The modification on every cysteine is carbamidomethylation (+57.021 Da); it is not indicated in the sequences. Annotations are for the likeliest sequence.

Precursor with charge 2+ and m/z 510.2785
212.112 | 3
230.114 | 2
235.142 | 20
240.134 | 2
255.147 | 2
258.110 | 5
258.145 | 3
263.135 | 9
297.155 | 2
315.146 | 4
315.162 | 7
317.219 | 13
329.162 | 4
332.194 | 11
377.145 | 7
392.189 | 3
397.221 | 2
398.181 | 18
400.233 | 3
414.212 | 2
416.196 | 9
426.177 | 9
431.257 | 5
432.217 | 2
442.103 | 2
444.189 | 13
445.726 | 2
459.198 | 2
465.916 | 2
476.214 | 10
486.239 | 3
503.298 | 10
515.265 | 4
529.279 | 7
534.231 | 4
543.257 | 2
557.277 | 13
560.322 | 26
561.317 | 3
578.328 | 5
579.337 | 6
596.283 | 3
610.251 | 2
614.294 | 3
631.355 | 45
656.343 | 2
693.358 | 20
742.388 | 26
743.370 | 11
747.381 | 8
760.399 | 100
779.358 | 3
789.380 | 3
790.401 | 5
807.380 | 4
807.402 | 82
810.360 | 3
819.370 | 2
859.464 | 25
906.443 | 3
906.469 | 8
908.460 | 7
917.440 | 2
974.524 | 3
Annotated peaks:
ion	m/z
y_3+ +GQK	332.194
y_5+ +FV	578.328
y_6+ +D	693.358
y_7+ +N	807.402
y_8+ +V	906.469
y_2-NH3+	258.145
int NDF	377.145
int VNDF	476.214
Sequences that fit:
#1 LVNDFVGQK	99%
PTMs: none; Error: -2.3 ppm; Share of listed intensity explained: 23%; Bond coverage: 5 of 8; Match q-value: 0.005; Specificity: one end was not made by the enzyme

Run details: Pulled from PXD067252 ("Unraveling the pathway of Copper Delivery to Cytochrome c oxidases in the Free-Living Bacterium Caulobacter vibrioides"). The material is from Caulobacter vibrioides NA1000. Recorded for this sample: strain: NA1000; material: whole cells. Digestion was done with trypsin. Acquisition instrument: timsTOF Pro.